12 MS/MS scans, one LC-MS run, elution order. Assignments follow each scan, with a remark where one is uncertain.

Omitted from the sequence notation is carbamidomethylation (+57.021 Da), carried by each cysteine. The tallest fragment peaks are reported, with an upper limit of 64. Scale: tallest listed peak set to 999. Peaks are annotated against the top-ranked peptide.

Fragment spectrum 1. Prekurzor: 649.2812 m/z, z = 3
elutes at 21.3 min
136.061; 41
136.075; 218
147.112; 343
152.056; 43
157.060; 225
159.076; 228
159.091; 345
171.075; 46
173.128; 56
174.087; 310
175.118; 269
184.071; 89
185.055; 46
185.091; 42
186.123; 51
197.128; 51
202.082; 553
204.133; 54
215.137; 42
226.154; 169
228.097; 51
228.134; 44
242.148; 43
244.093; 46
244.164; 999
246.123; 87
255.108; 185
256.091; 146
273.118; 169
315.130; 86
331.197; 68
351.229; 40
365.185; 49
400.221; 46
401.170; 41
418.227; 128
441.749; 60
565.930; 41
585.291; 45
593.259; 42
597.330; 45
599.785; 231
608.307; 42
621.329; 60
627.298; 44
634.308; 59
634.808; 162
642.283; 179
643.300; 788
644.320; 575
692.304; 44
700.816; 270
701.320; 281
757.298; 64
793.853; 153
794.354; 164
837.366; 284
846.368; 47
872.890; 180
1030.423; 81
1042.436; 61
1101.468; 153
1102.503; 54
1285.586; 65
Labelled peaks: nothing assigned
Candidates, best first: none found

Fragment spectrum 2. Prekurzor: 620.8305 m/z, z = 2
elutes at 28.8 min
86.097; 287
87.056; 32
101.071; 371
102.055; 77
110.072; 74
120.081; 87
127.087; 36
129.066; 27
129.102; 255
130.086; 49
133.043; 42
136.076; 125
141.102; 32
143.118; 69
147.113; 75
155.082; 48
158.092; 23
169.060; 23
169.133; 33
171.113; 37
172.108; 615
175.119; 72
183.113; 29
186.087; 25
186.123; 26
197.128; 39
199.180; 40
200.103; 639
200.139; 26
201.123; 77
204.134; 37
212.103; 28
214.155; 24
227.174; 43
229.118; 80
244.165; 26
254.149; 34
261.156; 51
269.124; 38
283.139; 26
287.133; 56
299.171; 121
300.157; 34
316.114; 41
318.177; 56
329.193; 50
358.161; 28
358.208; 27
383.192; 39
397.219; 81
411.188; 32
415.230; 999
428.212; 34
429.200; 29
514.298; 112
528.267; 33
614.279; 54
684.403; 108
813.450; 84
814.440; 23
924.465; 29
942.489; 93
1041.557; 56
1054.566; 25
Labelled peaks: nothing assigned
Candidates, best first: unassigned

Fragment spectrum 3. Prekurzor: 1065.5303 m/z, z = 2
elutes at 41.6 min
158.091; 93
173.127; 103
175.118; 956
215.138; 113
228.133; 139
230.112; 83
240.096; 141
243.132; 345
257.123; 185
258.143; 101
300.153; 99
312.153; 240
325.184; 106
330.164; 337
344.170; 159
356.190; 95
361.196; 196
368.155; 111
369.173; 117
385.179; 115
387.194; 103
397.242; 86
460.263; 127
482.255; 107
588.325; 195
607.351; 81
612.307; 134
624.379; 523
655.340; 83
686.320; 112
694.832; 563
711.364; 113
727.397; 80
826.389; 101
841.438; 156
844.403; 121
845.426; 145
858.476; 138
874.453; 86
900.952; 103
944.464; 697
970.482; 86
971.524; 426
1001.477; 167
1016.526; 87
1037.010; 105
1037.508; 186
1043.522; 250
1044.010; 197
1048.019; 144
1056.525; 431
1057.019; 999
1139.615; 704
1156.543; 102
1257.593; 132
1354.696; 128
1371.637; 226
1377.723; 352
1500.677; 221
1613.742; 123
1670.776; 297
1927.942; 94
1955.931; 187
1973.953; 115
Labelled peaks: nothing assigned
Candidates, best first: not identified

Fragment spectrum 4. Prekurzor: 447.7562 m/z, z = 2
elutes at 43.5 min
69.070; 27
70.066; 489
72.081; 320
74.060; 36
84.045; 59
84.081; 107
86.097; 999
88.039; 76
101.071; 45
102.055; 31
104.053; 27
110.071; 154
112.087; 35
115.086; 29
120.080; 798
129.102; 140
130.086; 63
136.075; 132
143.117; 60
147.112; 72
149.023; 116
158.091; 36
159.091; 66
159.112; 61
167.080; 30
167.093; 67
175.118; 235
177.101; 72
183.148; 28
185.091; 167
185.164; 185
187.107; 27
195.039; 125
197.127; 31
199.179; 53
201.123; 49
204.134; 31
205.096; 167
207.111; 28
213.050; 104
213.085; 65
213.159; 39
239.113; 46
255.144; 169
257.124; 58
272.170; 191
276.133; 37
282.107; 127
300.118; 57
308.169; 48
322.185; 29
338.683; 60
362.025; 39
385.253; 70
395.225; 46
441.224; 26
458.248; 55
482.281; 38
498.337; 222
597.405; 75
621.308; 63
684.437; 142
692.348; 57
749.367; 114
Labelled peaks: nothing assigned
Candidates, best first: unidentified

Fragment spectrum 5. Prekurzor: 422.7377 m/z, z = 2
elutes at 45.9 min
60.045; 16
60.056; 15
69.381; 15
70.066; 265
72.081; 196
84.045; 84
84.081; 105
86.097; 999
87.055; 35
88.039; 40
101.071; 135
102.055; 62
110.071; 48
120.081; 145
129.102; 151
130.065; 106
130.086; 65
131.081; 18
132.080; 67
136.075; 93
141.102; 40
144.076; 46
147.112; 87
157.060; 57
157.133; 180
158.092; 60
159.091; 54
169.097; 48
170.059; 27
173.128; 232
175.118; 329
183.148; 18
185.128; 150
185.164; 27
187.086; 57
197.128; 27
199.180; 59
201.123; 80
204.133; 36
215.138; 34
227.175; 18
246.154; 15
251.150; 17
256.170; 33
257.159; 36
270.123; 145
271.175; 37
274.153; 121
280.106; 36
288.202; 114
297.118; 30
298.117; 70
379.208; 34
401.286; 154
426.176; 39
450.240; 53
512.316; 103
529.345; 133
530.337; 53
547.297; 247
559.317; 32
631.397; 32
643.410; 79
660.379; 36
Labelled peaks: nothing assigned
Candidates, best first: not identified

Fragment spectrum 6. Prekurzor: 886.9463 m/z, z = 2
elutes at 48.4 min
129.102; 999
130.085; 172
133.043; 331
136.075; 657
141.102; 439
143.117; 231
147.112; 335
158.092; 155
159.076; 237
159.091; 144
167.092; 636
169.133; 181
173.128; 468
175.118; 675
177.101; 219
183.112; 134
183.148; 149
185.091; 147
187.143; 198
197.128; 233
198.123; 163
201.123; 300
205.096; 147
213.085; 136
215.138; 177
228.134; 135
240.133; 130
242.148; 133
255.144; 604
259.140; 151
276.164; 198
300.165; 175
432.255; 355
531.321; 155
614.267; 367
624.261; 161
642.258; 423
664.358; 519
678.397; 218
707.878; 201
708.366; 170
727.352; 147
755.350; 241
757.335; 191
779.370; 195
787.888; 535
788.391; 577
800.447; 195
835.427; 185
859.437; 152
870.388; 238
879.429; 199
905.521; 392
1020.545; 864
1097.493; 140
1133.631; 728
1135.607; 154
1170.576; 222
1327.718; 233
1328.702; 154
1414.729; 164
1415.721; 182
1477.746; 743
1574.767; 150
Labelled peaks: nothing assigned
Candidates, best first: no peptide assigned

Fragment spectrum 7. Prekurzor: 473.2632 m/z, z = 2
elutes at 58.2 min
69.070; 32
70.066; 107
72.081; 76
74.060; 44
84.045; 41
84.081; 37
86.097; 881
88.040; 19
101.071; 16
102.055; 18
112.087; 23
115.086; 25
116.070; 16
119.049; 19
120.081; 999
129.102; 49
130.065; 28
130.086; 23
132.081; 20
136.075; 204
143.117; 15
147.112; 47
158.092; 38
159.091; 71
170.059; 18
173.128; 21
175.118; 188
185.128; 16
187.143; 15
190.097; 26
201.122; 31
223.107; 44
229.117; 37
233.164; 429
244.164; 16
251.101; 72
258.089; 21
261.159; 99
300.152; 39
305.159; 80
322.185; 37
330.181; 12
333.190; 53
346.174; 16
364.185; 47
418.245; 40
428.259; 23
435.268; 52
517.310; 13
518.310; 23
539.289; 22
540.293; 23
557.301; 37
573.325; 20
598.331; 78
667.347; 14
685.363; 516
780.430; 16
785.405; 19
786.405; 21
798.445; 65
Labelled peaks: 175.12 = y(1)+, 322.19 = y(2)+, 435.27 = y(3)+, 598.33 = y(4)+, 685.36 = y(5)+, 798.45 = y(6)+, 261.16 = b(2)+, 158.09 = y(1)-NH3+, 305.16 = y(2)-NH3+, 418.25 = y(3)-NH3+, 667.35 = y(5)-H2O+, 780.43 = y(6)-H2O+, 330.18 = b(3)-H2O+, 233.16 = a(2)+, 173.13 = LS-CO internal, 201.12 = LS internal, 223.11 = SY-CO internal, 251.10 = SY internal, 346.17 = LSY-H2O internal, 364.19 = LSY internal, 86.10 = immonium L/I, 112.09 = immonium R-NH3, 120.08 = immonium F, 136.08 = immonium Y
Candidates, best first:
1. FLSYLFR	confident, 98%

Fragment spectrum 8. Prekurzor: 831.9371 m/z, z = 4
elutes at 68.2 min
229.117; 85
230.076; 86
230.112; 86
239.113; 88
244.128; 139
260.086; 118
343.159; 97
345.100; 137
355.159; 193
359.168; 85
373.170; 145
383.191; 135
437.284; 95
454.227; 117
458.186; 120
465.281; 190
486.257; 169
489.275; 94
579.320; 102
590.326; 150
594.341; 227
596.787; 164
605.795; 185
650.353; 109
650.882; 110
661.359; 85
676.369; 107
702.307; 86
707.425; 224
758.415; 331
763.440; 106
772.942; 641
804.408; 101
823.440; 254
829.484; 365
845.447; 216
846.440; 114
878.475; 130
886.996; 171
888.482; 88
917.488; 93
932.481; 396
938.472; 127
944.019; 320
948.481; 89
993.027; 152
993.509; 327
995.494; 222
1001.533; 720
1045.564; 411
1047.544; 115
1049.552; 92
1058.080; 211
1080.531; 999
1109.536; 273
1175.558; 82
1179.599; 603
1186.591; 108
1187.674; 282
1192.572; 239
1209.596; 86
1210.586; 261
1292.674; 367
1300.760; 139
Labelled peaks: nothing assigned
Candidates, best first: unidentified

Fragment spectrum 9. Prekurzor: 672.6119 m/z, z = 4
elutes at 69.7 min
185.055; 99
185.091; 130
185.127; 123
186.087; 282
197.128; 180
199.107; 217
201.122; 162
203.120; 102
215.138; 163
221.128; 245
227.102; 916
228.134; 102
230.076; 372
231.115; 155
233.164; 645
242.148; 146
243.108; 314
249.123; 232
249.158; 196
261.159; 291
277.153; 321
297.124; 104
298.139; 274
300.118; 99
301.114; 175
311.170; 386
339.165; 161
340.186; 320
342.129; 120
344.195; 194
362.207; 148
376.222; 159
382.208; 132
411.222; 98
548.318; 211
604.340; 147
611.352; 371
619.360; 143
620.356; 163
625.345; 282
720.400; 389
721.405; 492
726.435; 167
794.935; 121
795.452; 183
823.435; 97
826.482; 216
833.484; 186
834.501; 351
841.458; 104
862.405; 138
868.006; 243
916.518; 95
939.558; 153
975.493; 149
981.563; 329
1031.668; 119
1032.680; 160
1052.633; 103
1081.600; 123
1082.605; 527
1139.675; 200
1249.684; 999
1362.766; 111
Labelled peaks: nothing assigned
Candidates, best first: unassigned

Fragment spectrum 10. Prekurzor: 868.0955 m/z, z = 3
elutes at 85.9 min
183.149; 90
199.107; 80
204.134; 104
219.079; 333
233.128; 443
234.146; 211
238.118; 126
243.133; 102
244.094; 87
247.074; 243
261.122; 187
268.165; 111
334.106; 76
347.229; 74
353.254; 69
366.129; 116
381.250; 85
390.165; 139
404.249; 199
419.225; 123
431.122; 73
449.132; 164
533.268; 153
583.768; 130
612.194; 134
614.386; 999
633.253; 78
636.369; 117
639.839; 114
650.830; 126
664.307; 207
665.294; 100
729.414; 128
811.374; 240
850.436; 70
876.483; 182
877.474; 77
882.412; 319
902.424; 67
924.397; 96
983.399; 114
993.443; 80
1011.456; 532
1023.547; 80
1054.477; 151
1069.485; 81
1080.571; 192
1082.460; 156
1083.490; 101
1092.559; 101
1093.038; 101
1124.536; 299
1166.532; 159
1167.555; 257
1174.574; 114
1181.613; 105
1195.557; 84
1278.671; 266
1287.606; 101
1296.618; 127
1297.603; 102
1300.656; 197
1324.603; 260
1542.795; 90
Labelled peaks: nothing assigned
Candidates, best first: no peptide assigned
A peptide near this m/z would explain some peaks: DMSDYIEAFMNGSAGK [z=2] - 204.13 = y(2)+, 247.07 = b(2)+, 334.11 = b(3)+, 419.23 = y(5)+, 449.13 = b(4)+, 533.27 = y(6)+, 612.19 = b(5)+, 664.31 = y(7)+, 811.37 = y(8)+, 882.41 = y(9)+, 1011.46 = y(10)+, 1124.54 = y(11)+, 1287.61 = y(12)+

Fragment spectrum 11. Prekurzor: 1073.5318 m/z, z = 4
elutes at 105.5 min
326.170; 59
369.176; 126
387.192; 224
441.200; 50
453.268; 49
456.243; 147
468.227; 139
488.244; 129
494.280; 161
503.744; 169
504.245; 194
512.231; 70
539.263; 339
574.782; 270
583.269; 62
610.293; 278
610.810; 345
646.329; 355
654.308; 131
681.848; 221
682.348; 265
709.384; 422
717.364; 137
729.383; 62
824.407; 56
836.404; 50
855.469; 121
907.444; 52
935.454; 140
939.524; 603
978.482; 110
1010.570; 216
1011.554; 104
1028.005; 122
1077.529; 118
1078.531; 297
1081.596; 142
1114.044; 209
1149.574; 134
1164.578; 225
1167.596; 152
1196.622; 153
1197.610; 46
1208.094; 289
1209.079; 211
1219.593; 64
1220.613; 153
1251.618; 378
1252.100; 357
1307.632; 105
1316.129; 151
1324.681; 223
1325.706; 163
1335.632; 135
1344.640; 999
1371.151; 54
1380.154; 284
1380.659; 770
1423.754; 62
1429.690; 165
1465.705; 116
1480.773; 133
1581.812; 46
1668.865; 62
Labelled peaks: nothing assigned
Candidates, best first: no reliable match

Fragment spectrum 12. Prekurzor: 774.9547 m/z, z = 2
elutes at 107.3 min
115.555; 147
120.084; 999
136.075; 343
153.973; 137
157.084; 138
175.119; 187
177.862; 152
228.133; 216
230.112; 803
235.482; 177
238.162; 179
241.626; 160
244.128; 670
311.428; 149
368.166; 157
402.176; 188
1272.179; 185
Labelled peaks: nothing assigned
Candidates, best first: no confident match

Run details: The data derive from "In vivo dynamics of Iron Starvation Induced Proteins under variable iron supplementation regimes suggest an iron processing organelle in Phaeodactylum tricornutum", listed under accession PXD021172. Sample origin: Phaeodactylum tricornutum. Sample conditions: material: cells. Enzyme used for proteolysis: trypsin. Recorded on Q Exactive Plus.